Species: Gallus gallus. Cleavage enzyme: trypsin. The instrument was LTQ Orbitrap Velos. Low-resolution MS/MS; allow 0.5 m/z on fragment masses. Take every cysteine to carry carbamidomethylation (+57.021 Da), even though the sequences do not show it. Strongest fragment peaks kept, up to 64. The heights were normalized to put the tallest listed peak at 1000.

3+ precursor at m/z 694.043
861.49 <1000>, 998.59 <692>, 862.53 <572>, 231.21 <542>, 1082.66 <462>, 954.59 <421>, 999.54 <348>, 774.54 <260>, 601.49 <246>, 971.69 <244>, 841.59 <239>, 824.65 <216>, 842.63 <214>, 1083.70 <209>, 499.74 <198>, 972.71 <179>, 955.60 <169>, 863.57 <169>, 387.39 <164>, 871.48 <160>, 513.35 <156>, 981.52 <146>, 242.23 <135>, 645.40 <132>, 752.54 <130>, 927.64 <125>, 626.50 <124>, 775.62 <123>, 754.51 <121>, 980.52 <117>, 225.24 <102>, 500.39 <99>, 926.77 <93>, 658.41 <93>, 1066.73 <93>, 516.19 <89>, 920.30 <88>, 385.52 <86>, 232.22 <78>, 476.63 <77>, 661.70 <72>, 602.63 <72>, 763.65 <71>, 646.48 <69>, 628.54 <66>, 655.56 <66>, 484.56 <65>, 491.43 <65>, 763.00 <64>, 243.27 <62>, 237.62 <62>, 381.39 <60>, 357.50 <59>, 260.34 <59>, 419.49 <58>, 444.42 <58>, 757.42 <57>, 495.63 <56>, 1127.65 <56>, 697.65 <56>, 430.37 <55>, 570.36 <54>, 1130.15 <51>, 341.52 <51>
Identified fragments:
y3: 387.39
y5: 645.40
y6: 774.54
y7: 861.49
y8: 998.59
y8^2+: 499.74
b4: 513.35
b5: 626.50
b7: 754.51
b8: 841.59
b9: 954.59
b10: 1082.66
y6-17: 757.42
y8-18: 980.52
y8-17: 981.52
b11-18^2+: 601.49
y5 13C: 646.48
y6 13C: 775.62
y7 13C: 862.53
b9 13C: 955.60
y8 13C: 999.54
b10 13C: 1083.70
What it could be: {"RVEQLGASLKHSEEELVR": 0.99}
Formula: C88H150N28O30 | Calculated monoisotopic mass: 2079.1073 Da | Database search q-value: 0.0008